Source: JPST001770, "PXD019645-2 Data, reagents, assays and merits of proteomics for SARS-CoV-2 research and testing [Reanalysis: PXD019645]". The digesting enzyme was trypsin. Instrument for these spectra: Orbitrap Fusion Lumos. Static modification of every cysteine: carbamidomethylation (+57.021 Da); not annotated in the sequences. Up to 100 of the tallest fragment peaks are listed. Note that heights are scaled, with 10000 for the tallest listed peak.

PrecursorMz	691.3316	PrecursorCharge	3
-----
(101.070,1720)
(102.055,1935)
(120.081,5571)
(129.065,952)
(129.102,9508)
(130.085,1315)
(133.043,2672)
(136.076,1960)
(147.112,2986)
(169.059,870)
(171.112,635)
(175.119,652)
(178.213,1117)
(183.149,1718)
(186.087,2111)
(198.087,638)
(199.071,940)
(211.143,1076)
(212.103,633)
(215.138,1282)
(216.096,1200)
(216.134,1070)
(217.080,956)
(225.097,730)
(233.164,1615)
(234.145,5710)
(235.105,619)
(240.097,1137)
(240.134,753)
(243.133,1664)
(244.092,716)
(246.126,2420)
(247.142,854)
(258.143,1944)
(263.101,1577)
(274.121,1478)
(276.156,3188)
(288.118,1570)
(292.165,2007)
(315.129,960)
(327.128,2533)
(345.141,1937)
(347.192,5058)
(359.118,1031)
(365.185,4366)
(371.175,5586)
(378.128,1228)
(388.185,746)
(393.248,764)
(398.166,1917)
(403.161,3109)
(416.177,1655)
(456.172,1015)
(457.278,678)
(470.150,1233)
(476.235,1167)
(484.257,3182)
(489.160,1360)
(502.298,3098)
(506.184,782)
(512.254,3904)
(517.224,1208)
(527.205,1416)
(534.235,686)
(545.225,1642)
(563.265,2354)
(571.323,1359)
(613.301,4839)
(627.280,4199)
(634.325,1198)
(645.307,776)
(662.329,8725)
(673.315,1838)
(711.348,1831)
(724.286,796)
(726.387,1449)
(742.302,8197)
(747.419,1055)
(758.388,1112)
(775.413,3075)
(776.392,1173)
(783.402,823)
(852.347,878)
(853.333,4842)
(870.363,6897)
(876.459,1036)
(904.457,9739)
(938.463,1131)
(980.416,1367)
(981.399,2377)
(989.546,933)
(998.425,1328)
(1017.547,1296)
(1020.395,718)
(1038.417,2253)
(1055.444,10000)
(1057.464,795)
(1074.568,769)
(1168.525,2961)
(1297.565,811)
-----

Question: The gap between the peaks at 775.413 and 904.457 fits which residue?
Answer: The spacing comes out at 129.044. That corresponds to glutamate (E), residue mass 129.043.

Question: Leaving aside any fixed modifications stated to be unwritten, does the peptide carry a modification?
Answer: Nope.

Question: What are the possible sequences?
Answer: KYPICIELGQQDDFMSK (99%)

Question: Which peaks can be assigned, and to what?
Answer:
Q immonium	101.070
E immonium	102.055
F immonium	120.081
y1-18	129.102
y1-17	130.085
C(cam) immonium	133.043
Y immonium	136.076
y1	147.112
internal LG	171.112
internal PI-28	183.149
internal GQ	186.087
internal PI	211.143
internal IE-28	215.138
internal QD-28	216.096
y2-18	216.134
y2	234.145
internal DF-28	235.105
internal IE	243.133
internal QD	244.092
internal IC-28	246.126
internal DF	263.101
internal IC	274.121
b2	292.165
internal QDD	359.118
y3	365.185
internal PIC	371.175
internal DDF	378.128
internal CIE	403.161
internal PICI	484.257
b4	502.298
internal QDDF	506.184
y4	512.254
internal YPIC	534.235
internal PICIE	613.301
y5	627.280
b5-17	645.307
b5	662.329
y6-18	724.286
internal PICIEL	726.387
y6	742.302
a6	747.419
b6-17	758.388
b6	775.413
y7-18	852.347
y7-17	853.333
y7	870.363
a7	876.459
b7	904.457
y8-18	980.416
y8-17	981.399
a8	989.546
y8	998.425
b8	1017.547
y9-17	1038.417
y9	1055.444
b9	1074.568
y10	1168.525
y11	1297.565

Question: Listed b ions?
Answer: b2, b4, b5, b6, b7, b8 and b9.

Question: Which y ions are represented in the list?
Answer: y1, y2, y3, y4, y5, y6, y7, y8, y9, y10 and y11.

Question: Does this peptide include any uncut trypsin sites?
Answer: 1, after K1.